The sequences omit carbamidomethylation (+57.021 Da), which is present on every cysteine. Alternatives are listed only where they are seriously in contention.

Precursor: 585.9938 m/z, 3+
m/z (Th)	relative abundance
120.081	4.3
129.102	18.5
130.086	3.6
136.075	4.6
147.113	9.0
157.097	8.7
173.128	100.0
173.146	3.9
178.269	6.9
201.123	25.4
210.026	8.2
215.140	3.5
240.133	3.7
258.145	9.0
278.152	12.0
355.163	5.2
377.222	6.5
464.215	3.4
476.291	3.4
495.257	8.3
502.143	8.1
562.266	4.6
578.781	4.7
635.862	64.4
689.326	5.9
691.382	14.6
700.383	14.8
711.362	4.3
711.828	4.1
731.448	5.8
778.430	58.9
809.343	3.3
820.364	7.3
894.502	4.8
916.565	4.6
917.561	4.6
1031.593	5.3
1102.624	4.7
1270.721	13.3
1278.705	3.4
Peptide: TVGVEPAADGKGVVVVMK
Match probability: 99%
Could also be: none close
Modified residues: none; Molecular formula: C77H134N20O24S; Intensity explained: 81%; Cleavages seen: 12 of 17; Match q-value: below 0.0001; Protein match: Large ribosomal subunit protein eL28 (Rpl28, P41105); Species: Mus musculus; Measured neutral mass: 1754.960 Da; Stretches of unproven order: T1-V2, P6-A7, G10-K11, G12-V14
Assigned peaks:
mz,ion
129.102,y1-H2O+
130.086,y1-NH3+
147.113,y1+
157.097,int(VG)
173.128,a2+
201.123,b2+
240.133,b3-H2O+
258.145,b3+
278.152,y2+
355.163,int(PAAD)
377.222,y3+
476.291,y4+
635.862,y13++
691.382,y14-H2O++
700.383,y14++
731.448,y7+
778.430,y16++
916.565,y9+
917.561,y9+ M+1
1031.593,y10+
1102.624,y11+
1270.721,y13+

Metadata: Sampled organism(s): Mus musculus. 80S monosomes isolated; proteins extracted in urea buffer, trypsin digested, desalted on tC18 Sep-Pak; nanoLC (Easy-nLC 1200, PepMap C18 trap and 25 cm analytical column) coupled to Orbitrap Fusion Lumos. Experimental condition: material: kidney; time: adult; extract: 80S ribosome (monosome) proteins. Digested with trypsin. Peptides were fragmented with HCD and the spectra were recorded on Orbitrap Fusion Lumos.